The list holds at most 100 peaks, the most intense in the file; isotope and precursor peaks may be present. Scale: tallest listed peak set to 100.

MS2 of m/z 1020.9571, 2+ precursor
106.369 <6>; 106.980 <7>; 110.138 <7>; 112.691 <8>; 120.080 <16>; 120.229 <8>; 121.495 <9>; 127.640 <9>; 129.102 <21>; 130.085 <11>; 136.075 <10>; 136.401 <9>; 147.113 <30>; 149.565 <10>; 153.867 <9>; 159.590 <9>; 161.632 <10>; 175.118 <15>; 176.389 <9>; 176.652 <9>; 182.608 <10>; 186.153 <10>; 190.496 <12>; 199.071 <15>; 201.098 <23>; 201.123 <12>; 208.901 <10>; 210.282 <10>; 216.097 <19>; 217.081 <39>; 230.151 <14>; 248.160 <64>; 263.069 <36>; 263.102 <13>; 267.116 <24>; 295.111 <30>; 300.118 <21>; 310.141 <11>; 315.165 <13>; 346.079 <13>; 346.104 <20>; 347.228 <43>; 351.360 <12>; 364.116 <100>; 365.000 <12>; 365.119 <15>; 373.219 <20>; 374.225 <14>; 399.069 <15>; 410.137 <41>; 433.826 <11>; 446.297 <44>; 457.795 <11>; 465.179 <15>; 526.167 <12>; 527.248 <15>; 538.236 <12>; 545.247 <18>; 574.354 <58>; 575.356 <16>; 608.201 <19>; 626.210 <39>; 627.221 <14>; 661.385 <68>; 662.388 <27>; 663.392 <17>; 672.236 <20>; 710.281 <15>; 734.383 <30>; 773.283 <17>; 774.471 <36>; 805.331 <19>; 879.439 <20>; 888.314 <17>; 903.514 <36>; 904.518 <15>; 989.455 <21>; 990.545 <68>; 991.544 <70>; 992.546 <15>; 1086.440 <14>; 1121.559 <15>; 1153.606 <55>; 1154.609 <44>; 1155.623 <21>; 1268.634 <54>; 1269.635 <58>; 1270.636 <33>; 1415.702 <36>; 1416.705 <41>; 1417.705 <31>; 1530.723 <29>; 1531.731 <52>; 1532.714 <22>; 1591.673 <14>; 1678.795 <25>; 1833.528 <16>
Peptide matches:
  TN(+0.98)M(+15.99)FDFDYSELSGAVVTK [0.98]
Modifications: deamidation on N2 and oxidation on M3
Molecular formula: C90H133N19O33S
Theoretical neutral mass: 2039.9034 Da
Cleavages seen: 15 of 17
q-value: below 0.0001
Protein: SusC/RagA family protein (CUB97_06180, A0A2M8M9J5)
Species: Prevotella intermedia
Peak annotations: [(147.113, "y1"), (248.160, "y2"), (347.228, "y3"), (446.297, "y4"), (574.354, "y6"), (661.385, "y7"), (774.471, "y8"), (903.514, "y9"), (990.545, "y10"), (1153.606, "y11"), (1268.634, "y12"), (1415.702, "y13"), (1530.723, "y14"), (217.081, "b2"), (364.116, "b3"), (626.210, "b5"), (773.283, "b6"), (888.314, "b7"), (129.102, "y1-H2O"), (130.085, "y1-NH3"), (230.151, "y2-H2O"), (199.071, "b2-H2O"), (300.118, "b3-CH4SO"), (346.104, "b3-H2O"), (608.201, "b5-H2O"), (201.123, "LS internal"), (216.097, "SGA internal"), (263.069, "N(+0.98)M(+15.99) internal"), (263.102, "FD internal"), (267.116, "M(+15.99)F-CO internal"), (295.111, "M(+15.99)F internal"), (315.165, "SGAV internal"), (410.137, "N(+0.98)M(+15.99)F internal"), (120.080, "immonium F"), (136.075, "immonium Y"), (365.119, "b3 iso1"), (575.356, "y6 iso1"), (662.388, "y7 iso1"), (663.392, "y7 iso2"), (904.518, "y9 iso1"), (991.544, "y10 iso1"), (992.546, "y10 iso2"), (1154.609, "y11 iso1"), (1155.623, "y11 iso2"), (1269.635, "y12 iso1"), (1270.636, "y12 iso2"), (1416.705, "y13 iso1"), (1417.705, "y13 iso2"), (1531.731, "y14 iso1")]

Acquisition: Organism(s): Prevotella intermedia ATCC 25611 = DSM 20706. Recorded for this sample: strain: ATCC 25611. Proteins were digested with trypsin. Run on Orbitrap Fusion Lumos.